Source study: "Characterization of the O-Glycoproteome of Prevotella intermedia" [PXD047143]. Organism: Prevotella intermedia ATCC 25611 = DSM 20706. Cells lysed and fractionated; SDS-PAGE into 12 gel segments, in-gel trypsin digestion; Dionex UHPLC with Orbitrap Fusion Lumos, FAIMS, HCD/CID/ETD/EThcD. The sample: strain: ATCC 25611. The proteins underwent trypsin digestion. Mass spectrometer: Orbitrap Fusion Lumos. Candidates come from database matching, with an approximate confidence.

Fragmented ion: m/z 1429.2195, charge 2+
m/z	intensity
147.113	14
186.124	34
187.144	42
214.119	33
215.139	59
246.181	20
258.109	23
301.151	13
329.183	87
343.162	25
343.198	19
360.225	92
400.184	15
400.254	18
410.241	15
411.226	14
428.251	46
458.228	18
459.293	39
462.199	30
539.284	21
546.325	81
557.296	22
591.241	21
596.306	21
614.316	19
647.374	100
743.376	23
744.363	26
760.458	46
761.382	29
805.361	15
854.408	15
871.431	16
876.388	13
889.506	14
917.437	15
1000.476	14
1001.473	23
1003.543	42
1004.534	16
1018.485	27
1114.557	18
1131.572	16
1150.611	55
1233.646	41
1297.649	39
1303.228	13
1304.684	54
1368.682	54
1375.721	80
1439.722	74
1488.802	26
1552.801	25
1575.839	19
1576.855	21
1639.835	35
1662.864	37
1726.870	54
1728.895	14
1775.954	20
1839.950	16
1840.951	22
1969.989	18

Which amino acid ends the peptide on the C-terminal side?
Lysine (K)

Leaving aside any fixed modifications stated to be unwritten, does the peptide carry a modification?
Yes, specifically oxidation on M16.

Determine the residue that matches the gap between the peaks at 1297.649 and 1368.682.
Delta = 71.033; match: alanine (A) (residue mass 71.037).

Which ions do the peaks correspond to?
147.113 -> y1 +K, 246.181 -> y2 +V, 360.225 -> y3 +N, 459.293 -> y4 +V, 546.325 -> y5 +S, 647.374 -> y6 +T, 760.458 -> y7 +L, 889.506 -> y8 +E, 1003.543 -> y9 +N, 1150.611 -> y10 +F, 1297.649 -> y11 +M[Oxidation], 1368.682 -> y12 +A, 1439.722 -> y13 +A, 1552.801 -> y14 +L, 1639.835 -> y15 +S, 1726.870 -> y16 +S, 1839.950 -> y17 +L, 215.139 -> b2 +TL, 329.183 -> b3 +N, 428.251 -> b4 +V, 557.296 -> b5 +E, 614.316 -> b6 +G, 761.382 -> b7 +F, 1018.485 -> b9 +QE, 1131.572 -> b10 +L, 343.198 -> y3-NH3, 1233.646 -> y11-CH4SO, 1304.684 -> y12-CH4SO, 1375.721 -> y13-CH4SO, 1488.802 -> y14-CH4SO, 1575.839 -> y15-CH4SO, 1662.864 -> y16-CH4SO, 1775.954 -> y17-CH4SO, 410.241 -> b4-H2O, 411.226 -> b4-NH3, 539.284 -> b5-H2O, 596.306 -> b6-H2O, 743.376 -> b7-H2O, 744.363 -> b7-NH3, 871.431 -> b8-H2O, 1000.476 -> b9-H2O, 187.144 -> a2, 400.254 -> a4, 186.124 -> int(NV-CO), 214.119 -> int(NV), 258.109 -> int(QE), 301.151 -> int(SVN), 343.162 -> int(NVE), 400.184 -> int(NVEG), 458.228 -> int(QELS), 462.199 -> int(EGFQ), 1576.855 -> y15-CH4SO isotope, 1840.951 -> y17 isotope

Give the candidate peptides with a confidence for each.
TLNVEGFQELSSLAAM[Oxidation]FNELTSVNVK
Probability: 0.99
Next best: none close

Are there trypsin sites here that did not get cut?
Count: 0.